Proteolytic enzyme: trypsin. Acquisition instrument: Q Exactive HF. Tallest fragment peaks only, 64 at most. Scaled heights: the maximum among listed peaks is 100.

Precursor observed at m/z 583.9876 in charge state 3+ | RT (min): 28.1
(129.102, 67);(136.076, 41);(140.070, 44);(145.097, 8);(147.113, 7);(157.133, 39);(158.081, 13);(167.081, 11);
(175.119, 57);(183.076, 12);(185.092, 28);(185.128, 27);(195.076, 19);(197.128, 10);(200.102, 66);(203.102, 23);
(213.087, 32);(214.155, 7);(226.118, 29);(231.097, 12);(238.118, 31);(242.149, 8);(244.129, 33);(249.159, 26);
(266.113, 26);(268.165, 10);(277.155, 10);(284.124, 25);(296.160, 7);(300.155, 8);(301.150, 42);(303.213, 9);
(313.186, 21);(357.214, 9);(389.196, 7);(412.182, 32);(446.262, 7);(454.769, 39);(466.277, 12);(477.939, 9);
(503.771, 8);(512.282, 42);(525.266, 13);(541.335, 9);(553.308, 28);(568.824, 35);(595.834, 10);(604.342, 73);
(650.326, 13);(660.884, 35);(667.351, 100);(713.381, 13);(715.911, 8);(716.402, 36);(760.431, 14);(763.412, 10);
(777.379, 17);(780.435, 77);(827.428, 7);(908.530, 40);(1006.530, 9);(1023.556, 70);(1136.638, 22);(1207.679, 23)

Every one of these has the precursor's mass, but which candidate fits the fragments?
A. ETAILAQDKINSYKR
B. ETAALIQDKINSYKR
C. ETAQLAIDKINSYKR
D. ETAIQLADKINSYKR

Pick C, ETAQLAIDKINSYKR.

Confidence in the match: high
Fragment annotation: [(136.076, "imm(Y)"), (157.133, "internal LA-CO"), (175.119, "y1"), (185.128, "internal LA"), (200.102, "internal AQ"), (203.102, "a2"), (213.087, "b2-H2O"), (214.155, "internal QL-CO"), (231.097, "b2"), (242.149, "internal QL"), (244.129, "internal DK"), (277.155, "y4²⁺"), (284.124, "b3-H2O"), (300.155, "internal AID"), (301.150, "internal TAQ"), (303.213, "y2"), (313.186, "internal AQL"), (357.214, "internal IDK"), (412.182, "b4-H2O"), (454.769, "y7²⁺"), (466.277, "y3"), (503.771, "y8-NH3²⁺"), (512.282, "y8²⁺"), (525.266, "b5-H2O"), (553.308, "y4"), (568.824, "y9²⁺"), (595.834, "y10-NH3²⁺"), (604.342, "y10²⁺"), (650.326, "y5-NH3"), (660.884, "y11²⁺"), (667.351, "y5"), (715.911, "y12-H2O²⁺"), (716.402, "y12-NH3²⁺"), (760.431, "y13²⁺"), (763.412, "y6-NH3"), (780.435, "y6"), (908.530, "y7"), (1006.530, "y8-NH3"), (1023.556, "y8"), (1136.638, "y9"), (1207.679, "y10")]